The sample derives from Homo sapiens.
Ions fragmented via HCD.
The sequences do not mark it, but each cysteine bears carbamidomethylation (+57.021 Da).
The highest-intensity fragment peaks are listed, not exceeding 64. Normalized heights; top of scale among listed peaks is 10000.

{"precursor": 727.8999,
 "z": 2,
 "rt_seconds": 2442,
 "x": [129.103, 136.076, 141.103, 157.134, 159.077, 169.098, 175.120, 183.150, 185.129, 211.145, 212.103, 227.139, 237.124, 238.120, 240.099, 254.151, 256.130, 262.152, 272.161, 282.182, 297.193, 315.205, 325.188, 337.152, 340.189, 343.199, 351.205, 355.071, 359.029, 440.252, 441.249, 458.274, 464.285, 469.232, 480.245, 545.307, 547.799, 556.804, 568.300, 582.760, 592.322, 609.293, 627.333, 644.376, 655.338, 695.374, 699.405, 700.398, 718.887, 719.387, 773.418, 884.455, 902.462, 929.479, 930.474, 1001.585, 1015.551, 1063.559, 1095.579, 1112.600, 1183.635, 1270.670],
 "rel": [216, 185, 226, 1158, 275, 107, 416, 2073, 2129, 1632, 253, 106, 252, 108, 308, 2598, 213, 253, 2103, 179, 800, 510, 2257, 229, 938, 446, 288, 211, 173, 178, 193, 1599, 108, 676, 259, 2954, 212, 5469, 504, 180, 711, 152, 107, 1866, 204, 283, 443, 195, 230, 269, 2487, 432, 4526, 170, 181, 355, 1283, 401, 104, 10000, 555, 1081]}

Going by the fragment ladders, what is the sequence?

Precursor record: m/z 727.8999 | charge 2+ | neutral mass 1453.785 Da.

The y-ion series, read from the C-terminus, with a start of 19.018 (water plus a proton):
y1 175.120: +156.102 = R
y2 262.152: +87.032 = S
y4 458.274: +196.122 = tentatively P + V, order unknown
y5 545.307: +87.033 = S
y6 644.376: +99.069 = V
y7 773.418: +129.042 = E
y8 902.462: +129.044 = E
y9 1015.551: +113.089 = L/I
y10 1112.600: +97.049 = P
y11 1183.635: +71.035 = A
y12 1270.670: +87.035 = S
Gap between the last y ion and the whole peptide (MH+): 184.12 = tentatively A + L/I, order unknown

b series from the N-terminal end, starting value H+ (1.007):
b2 185.129: +184.122 = tentatively A + L/I, order unknown
b3 272.161: +87.032 = S
b4 343.199: +71.038 = A
b5 440.252: +97.053 = P

Together the steps give [gap 184.122]SAPLEEVS[gap 196.122]SR, with each open stretch written as its mass. Read L as L or I.

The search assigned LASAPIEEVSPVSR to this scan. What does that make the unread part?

184.122: LA, 184.121 by calculation
196.122: PV, 196.121 by calculation
Its calculated mass is 1453.778 Da, and the precursor gives 1453.785.

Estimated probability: 0.99
Fragment annotation: 175.120 -> y1, 262.152 -> y2, 458.274 -> y4, 545.307 -> y5, 644.376 -> y6, 773.418 -> y7, 902.462 -> y8, 1015.551 -> y9, 1112.600 -> y10, 556.804 -> y10²⁺, 1183.635 -> y11, 592.322 -> y11²⁺, 1270.670 -> y12, 185.129 -> b2, 272.161 -> b3, 343.199 -> b4, 440.252 -> b5, 441.249 -> y4-NH3, 884.455 -> y8-H2O, 1095.579 -> y10-NH3, 547.799 -> y10-H2O²⁺, 254.151 -> b3-H2O, 325.188 -> b4-H2O, 157.134 -> a2, 315.205 -> a4, 718.887 -> prec-H2O²⁺, 719.387 -> prec-NH3²⁺, 141.103 -> internal AP-CO, 159.077 -> internal AS, 169.098 -> internal AP, 183.150 -> internal PI-CO, 211.145 -> internal PI, 238.120 -> internal SAP-H2O, 256.130 -> internal SAP, 282.182 -> internal API, 340.189 -> internal PIE, 469.232 -> internal PIEE, 568.300 -> internal PIEEV